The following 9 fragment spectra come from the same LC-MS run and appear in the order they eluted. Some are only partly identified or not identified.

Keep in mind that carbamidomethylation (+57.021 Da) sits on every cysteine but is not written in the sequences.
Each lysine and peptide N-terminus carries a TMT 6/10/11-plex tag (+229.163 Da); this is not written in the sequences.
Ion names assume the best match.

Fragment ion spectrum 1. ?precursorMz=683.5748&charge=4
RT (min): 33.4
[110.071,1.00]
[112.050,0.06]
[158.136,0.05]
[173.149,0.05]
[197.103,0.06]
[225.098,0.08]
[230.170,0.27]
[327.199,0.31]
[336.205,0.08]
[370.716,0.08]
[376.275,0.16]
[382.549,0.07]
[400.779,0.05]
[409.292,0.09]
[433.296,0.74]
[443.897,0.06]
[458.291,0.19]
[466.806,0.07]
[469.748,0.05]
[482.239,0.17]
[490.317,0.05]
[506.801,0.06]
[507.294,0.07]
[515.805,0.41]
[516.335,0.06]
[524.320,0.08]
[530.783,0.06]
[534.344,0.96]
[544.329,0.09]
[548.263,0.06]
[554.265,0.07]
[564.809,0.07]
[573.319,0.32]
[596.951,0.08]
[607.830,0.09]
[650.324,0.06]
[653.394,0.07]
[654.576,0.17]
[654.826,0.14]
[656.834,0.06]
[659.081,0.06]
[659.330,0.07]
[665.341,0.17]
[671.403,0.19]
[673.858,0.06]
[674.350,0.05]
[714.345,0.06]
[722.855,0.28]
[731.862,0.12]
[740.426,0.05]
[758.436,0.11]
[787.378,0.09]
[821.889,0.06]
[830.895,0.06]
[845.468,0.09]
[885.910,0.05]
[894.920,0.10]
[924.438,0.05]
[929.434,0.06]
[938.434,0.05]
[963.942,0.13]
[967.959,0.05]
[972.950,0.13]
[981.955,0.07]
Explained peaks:
m/z 110.071: imm(H)
m/z 534.344: y3
m/z 433.296: y2
m/z 515.805: b5++
m/z 573.319: b6++
m/z 327.199: y4-H2O++
m/z 722.855: b9-H3PO4++
m/z 230.170: tag ion
m/z 458.291: b4++
m/z 671.403: y4
m/z 665.341: b8-H3PO4++
m/z 376.275: y1
m/z 758.436: y5
m/z 894.920: b12-H3PO4++
m/z 845.468: y6
m/z 787.378: b10-H3PO4++
m/z 607.830: b7-H3PO4++
m/z 336.205: y4++
m/z 225.098: int. SH
m/z 370.716: y5-H2O++
m/z 507.294: b5-NH3++
m/z 564.809: b6-NH3++
m/z 981.955: b14-H3PO4++
m/z 653.394: y4-H2O
m/z 659.330: precursor-H3PO4++++ iso1
m/z 382.549: b6+++
m/z 516.335: y3-H2O
m/z 197.103: int. SH-CO
m/z 530.783: y8++
m/z 830.895: b11-H3PO4++
m/z 506.801: b5-H2O++
m/z 659.081: precursor-H3PO4++++
m/z 938.434: b13-H3PO4++
m/z 400.779: b3++
m/z 740.426: y5-H2O
Best hit: GRKDDDS[Phospho]DDESQSSHTGK
Assignment confidence: almost certain, 99%
Other possibilities: n/a
Formula: C98[13C]12H179N29[15N]3O46P; Calculated monoisotopic mass: 2730.2702 Da; Stretches of unproven order: G1-K3, S7-E10, S11-Q12

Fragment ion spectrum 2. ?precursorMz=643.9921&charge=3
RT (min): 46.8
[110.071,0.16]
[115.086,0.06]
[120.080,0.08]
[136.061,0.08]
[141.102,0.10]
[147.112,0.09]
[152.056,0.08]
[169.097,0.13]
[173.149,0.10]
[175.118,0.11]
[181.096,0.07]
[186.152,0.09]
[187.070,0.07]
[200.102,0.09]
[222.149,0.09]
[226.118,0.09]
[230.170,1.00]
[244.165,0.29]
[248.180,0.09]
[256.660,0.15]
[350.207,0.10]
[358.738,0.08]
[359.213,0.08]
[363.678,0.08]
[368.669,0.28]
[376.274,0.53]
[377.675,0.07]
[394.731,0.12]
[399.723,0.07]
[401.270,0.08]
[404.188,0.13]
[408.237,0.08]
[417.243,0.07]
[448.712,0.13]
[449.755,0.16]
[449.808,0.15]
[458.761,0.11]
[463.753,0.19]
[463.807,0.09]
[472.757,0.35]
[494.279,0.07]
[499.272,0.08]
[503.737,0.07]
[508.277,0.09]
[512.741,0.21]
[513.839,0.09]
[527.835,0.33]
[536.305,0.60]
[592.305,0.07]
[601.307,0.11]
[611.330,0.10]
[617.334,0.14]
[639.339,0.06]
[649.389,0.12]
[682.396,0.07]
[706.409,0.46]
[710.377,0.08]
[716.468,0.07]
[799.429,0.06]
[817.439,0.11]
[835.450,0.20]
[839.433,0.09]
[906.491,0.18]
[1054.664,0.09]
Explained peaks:
m/z 230.170: tag ion
m/z 536.305: y2
m/z 376.274: y1
m/z 706.409: y4
m/z 368.669: b5-H2O++
m/z 512.741: b8++
m/z 835.450: y5
m/z 463.753: b8-H3PO4++
m/z 906.491: y6
m/z 256.660: b3-H3PO4++
m/z 404.188: b6-H2O++
m/z 448.712: b7++
m/z 649.389: y3
m/z 817.439: y5-H2O
m/z 611.330: precursor-H3PO4+++
m/z 222.149: b2++
m/z 200.102: int. AQ
m/z 499.272: b9-H3PO4++
m/z 377.675: b5++
m/z 592.305: b11-H3PO4++
m/z 187.070: int. EG
m/z 503.737: b8-H2O++
m/z 399.723: b7-H3PO4++
Best hit: GRS[Phospho]GSAAQAEGLCK
Assignment confidence: highly likely, 85%
Other possibilities: GRSGS[Phospho]AAQAEGLCK, less likely, 15%
The doubt is over which residue is modified.
Formula: C70[13C]8H135N22[15N]2O28PS; Calculated monoisotopic mass: 1928.9545 Da; Stretches of unproven order: G1-R2, S3-S5

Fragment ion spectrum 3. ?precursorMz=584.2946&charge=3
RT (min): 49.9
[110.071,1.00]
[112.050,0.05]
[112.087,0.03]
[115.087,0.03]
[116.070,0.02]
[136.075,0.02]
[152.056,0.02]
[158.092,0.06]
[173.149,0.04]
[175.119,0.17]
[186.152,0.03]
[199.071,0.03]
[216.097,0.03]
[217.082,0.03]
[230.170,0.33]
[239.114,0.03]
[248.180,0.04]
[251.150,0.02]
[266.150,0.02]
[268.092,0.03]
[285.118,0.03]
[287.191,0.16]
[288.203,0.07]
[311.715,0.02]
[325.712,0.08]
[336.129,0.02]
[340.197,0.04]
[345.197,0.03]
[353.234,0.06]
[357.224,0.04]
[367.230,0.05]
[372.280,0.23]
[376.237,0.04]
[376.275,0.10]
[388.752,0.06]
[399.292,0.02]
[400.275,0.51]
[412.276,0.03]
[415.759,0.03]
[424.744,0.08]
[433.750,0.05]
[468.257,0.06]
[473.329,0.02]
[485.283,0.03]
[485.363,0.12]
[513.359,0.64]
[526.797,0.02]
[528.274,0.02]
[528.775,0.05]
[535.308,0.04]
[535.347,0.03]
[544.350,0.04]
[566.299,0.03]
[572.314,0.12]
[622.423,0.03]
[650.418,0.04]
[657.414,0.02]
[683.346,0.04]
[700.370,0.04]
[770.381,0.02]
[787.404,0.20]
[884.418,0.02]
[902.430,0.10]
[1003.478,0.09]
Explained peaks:
m/z 110.071: imm(H)
m/z 513.359: b3
m/z 400.275: b2
m/z 230.170: tag ion
m/z 372.280: a2
m/z 787.404: y7-H3PO4
m/z 175.119: y1
m/z 287.191: b1
m/z 572.314: y5-H3PO4
m/z 485.363: a3
m/z 902.430: y8-H3PO4
m/z 1003.478: y9-H3PO4
m/z 424.744: b6-H2O++
m/z 325.712: b4++
m/z 288.203: y2
m/z 158.092: y1-NH3
m/z 468.257: b7-H2O++
m/z 433.750: b6++
m/z 367.230: b5-H2O++
m/z 683.346: b11-H3PO4++
m/z 357.224: y3-H3PO4
m/z 700.370: y6-H3PO4
m/z 376.237: b5++
m/z 650.418: b4
m/z 216.097: int. SQ
m/z 622.423: a4
m/z 485.283: y4-H3PO4
m/z 239.114: int. HT
m/z 112.087: imm(R-NH3)
m/z 217.082: int. TD
m/z 199.071: int. TD-H2O
m/z 251.150: int. LH
Best hit: GILHTDSQSQS[Phospho]LR
Assignment confidence: highly likely, 95%
Other possibilities: n/a
Formula: C67[13C]4H121N21[15N]O27P; Calculated monoisotopic mass: 1749.8614 Da; Stretches of unproven order: S7-S11

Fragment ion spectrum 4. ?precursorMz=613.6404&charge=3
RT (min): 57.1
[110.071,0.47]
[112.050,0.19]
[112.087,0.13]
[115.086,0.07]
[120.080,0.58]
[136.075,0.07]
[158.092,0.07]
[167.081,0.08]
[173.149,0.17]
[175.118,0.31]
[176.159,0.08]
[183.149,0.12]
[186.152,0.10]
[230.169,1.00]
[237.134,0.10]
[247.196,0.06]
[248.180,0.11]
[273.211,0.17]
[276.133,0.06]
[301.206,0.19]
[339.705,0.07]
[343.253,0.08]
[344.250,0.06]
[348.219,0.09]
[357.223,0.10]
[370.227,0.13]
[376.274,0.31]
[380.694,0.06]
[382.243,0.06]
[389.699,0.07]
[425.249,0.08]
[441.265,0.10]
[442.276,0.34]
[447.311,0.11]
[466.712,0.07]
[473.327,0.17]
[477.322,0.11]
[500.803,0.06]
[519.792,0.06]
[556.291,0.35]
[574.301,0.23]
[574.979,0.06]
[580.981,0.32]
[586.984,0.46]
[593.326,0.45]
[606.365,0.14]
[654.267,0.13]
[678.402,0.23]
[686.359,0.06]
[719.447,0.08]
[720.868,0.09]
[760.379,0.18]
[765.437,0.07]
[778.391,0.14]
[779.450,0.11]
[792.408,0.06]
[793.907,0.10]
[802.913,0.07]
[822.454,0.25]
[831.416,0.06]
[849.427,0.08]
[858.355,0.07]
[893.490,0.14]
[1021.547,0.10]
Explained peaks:
m/z 230.169: tag ion
m/z 120.080: imm(F)
m/z 593.326: y12++
m/z 556.291: b4-H3PO4
m/z 442.276: y4
m/z 580.981: precursor-H3PO4+++
m/z 175.118: y1
m/z 822.454: y8-NH3
m/z 678.402: y6-NH3
m/z 301.206: b1
m/z 760.379: b6-H3PO4
m/z 273.211: a1
m/z 893.490: y9-NH3
m/z 370.227: b2-H3PO4
m/z 112.087: imm(R-NH3)
m/z 654.267: b4
m/z 1021.547: y11-NH3
m/z 441.265: b3-H3PO4
m/z 720.868: y15-H3PO4++
m/z 348.219: y6++
m/z 425.249: y4-NH3
m/z 339.705: y6-NH3++
m/z 158.092: y1-NH3
m/z 858.355: b6
m/z 765.437: y7-NH3
m/z 519.792: y11++
m/z 276.133: int. FGA
m/z 686.359: y14++
m/z 831.416: b7-H3PO4
Best hit: AS[Phospho]ADFGAAGSPRPLGR
Assignment confidence: almost certain, 99%
Other possibilities: n/a
Formula: C73[13C]4H125N23[15N]O26P; Calculated monoisotopic mass: 1837.9039 Da; Stretches of unproven order: A3-D4, A7-S10, P11-R12, P13-G15

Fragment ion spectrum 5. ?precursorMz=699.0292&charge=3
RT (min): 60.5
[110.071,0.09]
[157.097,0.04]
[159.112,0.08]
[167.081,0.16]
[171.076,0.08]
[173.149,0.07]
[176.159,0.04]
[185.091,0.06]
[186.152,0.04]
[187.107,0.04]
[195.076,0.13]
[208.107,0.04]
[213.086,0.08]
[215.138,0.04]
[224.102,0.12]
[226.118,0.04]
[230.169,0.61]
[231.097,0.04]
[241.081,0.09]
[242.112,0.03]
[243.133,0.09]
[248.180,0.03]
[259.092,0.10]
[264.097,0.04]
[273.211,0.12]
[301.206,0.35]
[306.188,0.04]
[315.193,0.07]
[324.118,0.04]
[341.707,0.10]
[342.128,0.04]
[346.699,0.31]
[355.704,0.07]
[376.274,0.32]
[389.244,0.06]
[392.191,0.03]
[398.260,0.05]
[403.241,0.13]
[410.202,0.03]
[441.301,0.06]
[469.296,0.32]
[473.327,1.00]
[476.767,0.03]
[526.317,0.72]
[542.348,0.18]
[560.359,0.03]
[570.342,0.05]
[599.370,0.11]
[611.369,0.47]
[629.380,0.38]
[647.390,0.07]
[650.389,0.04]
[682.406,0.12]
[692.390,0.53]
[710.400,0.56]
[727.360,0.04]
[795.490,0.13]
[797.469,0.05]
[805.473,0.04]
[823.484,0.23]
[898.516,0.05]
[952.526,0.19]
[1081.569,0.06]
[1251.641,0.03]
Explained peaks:
m/z 473.327: y2
m/z 526.317: b4
m/z 230.169: tag ion
m/z 710.400: b6
m/z 692.390: b6-H2O
m/z 629.380: y4-H3PO4
m/z 301.206: b1
m/z 469.296: b3
m/z 376.274: y1
m/z 823.484: b7
m/z 952.526: b8
m/z 542.348: y3-H3PO4
m/z 167.081: int. PS-H2O
m/z 795.490: a7
m/z 682.406: a6
m/z 273.211: a1
m/z 224.102: int. GPS-H2O
m/z 259.092: int. EE
m/z 243.133: int. LE
m/z 241.081: int. EE-H2O
m/z 159.112: int. SV-CO
m/z 213.086: int. ET-H2O
m/z 315.193: y4-H3PO4++
m/z 185.091: int. PS
m/z 1081.569: b9
m/z 441.301: a3
m/z 398.260: b2
m/z 805.473: b7-H2O
m/z 157.097: int. PS-CO
m/z 231.097: int. ET
m/z 187.107: int. SV
m/z 727.360: y4
m/z 226.118: int. PAG
m/z 215.138: int. LE-CO
m/z 410.202: int. PAGPS
m/z 242.112: int. GPS
m/z 1251.641: b11-H2O
Best hit: APAGPSLEETSVSS[Phospho]PK
Assignment confidence: more likely than not, 75%
Other possibilities: APAGPSLEETSVS[Phospho]SPK, less likely, 25%
The doubt is over which residue is modified.

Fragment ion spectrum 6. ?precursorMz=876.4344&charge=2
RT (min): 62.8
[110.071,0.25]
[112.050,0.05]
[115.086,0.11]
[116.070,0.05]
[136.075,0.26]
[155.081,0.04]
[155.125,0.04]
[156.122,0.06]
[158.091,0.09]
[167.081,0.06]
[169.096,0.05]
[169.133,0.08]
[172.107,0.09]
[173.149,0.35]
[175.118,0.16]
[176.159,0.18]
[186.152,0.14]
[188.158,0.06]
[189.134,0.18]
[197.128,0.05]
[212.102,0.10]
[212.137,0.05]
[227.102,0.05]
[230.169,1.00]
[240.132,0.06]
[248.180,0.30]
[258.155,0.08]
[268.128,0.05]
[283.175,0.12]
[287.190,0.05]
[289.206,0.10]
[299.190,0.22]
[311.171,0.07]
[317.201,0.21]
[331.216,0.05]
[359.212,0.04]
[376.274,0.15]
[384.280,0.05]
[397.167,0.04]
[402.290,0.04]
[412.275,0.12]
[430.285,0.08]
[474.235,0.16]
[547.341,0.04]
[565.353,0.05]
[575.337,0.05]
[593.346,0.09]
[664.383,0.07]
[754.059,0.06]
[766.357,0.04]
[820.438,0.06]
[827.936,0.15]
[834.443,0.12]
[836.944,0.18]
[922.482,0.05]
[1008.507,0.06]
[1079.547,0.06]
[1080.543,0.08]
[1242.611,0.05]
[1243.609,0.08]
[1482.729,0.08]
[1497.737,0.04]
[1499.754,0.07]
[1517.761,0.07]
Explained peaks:
m/z 230.169: tag ion
m/z 376.274: y1
m/z 412.275: b2-H2O
m/z 430.285: b2
m/z 664.383: b4
m/z 820.438: b6-H3PO4
m/z 331.216: b1
m/z 402.290: a2
Best hit: TVSFSS[Phospho]MPTEK
Assignment confidence: less likely, 35%
Other possibilities: TVSFS[Phospho]SMPTEK, less likely, 30%; TVSFSSMPT[Phospho]EK, less likely, 10%; TVS[Phospho]FSSMPTEK, less likely, 10%
The doubt is over which residue is modified.

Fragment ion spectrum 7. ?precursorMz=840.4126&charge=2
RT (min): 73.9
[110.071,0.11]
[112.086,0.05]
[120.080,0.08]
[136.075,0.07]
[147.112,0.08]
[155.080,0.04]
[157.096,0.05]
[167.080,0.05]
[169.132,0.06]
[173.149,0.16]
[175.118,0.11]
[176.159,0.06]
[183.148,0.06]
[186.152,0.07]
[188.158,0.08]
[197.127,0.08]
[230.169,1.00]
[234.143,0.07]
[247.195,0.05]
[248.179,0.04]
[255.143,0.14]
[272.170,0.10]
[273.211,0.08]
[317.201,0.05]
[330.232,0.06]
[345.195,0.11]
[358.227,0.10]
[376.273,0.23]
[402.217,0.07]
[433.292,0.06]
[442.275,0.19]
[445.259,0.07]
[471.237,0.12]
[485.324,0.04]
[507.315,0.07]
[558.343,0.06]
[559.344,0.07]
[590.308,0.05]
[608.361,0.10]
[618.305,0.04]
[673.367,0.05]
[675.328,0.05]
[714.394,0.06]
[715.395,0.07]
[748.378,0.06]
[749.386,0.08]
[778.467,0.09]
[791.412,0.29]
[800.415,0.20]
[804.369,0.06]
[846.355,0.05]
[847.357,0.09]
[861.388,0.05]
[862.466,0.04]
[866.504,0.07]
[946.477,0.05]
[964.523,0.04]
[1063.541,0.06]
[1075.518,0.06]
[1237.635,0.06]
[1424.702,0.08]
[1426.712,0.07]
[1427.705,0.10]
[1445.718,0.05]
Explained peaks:
m/z 230.169: tag ion
m/z 791.412: precursor-H3PO4++
m/z 376.273: y1
m/z 471.237: b3-H3PO4
m/z 345.195: b1
m/z 608.361: y3
m/z 778.467: y5
m/z 120.080: imm(F)
m/z 507.315: y2
m/z 402.217: b2
m/z 804.369: b6-H3PO4
m/z 1237.635: y10-H3PO4
m/z 1075.518: b9-H3PO4
m/z 317.201: a1
m/z 675.328: b5-H3PO4
m/z 861.388: b7-H3PO4
m/z 964.523: y7
m/z 618.305: b4-H3PO4
Best hit: DGS[Phospho]FGEGLTMK
Assignment confidence: almost certain, 99%
Other possibilities: n/a
Formula: C64[13C]8H117N14[15N]2O25PS; Calculated monoisotopic mass: 1678.8043 Da; Stretches of unproven order: S3-F4, G5-E6, G7-L8

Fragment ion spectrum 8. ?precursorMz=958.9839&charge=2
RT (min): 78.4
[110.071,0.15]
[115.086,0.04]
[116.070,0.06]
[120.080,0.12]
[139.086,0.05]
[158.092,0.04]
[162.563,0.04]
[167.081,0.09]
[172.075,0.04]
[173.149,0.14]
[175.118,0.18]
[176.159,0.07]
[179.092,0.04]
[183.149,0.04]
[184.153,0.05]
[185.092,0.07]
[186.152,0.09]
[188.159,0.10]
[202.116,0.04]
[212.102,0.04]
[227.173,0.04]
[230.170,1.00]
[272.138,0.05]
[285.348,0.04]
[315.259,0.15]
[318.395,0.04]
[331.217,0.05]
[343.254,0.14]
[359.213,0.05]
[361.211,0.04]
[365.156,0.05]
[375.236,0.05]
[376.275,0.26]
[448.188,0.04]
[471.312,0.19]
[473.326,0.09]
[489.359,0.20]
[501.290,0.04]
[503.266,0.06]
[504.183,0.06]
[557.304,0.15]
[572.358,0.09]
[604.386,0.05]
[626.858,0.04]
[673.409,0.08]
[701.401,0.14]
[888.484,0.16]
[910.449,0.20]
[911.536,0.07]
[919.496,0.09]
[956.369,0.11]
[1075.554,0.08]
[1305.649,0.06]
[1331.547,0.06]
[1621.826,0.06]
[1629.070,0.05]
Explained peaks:
m/z 230.170: tag ion
m/z 471.312: b2
m/z 175.118: y1
m/z 315.259: a1
m/z 343.254: b1
m/z 701.401: b4
m/z 120.080: imm(F)
m/z 572.358: b3
m/z 673.409: a4
m/z 911.536: b6
m/z 375.236: y3
m/z 158.092: y1-NH3
Best hit: LQTEPLST[Phospho]SFEISR
Assignment confidence: less likely, 35%
Other possibilities: LQTEPLS[Phospho]TSFEISR, less likely, 30%; LQTEPLSTS[Phospho]FEISR, less likely, 30%
The doubt is over which residue is modified.

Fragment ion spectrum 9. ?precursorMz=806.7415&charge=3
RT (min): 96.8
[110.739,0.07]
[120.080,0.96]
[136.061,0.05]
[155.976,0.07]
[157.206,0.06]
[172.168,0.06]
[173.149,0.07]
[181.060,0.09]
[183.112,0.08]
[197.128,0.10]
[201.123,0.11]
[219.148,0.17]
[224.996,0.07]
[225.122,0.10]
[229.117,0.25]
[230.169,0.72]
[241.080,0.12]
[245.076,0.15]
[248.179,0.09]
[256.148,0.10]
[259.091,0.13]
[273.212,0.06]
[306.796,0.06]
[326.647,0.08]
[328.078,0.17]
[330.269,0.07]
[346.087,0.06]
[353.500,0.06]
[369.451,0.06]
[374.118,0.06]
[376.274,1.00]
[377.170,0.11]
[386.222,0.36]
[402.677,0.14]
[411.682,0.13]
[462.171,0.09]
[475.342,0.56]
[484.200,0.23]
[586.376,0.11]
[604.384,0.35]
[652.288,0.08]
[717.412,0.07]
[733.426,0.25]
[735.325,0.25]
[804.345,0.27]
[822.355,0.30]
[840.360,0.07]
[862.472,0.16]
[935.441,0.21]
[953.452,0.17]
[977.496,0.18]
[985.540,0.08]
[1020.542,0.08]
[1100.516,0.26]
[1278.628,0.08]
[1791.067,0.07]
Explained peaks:
m/z 376.274: y1
m/z 120.080: imm(F)
m/z 230.169: tag ion
m/z 475.342: y2
m/z 386.222: b2-H3PO4
m/z 604.384: y3
m/z 822.355: b6-H2O
m/z 1100.516: b8
m/z 229.117: int. VE
m/z 735.325: b5-H2O
m/z 733.426: y4
m/z 484.200: b2
m/z 935.441: b7-H2O
m/z 977.496: y6
m/z 953.452: b7
m/z 862.472: y5
m/z 245.076: int. DE
m/z 259.091: int. EE
m/z 241.080: int. EE-H2O
m/z 586.376: y3-H2O
m/z 201.123: int. SL
m/z 183.112: int. SL-H2O
m/z 652.288: b4
m/z 840.360: b6
m/z 374.118: int. DEE
Best hit: SS[Phospho]PATSLFVELDEEEVK
Assignment confidence: highly likely, 90%
Other possibilities: S[Phospho]SPATSLFVELDEEEVK, less likely, 5%
The doubt is over which residue is modified.
Formula: C98[13C]8H171N20[15N]2O39P; Calculated monoisotopic mass: 2417.2020 Da; Stretches of unproven order: S1-S2, P3-A4, T5-S6, V9-L11

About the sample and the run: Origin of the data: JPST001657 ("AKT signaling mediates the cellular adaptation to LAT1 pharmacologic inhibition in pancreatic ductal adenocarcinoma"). Species of origin: Homo sapiens. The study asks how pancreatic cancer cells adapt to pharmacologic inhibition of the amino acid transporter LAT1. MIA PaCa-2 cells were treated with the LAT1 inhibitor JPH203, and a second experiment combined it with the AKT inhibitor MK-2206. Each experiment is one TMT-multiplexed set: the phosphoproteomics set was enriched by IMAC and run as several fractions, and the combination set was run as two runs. Proteolytic enzyme: trypsin. Data acquired on Q Exactive.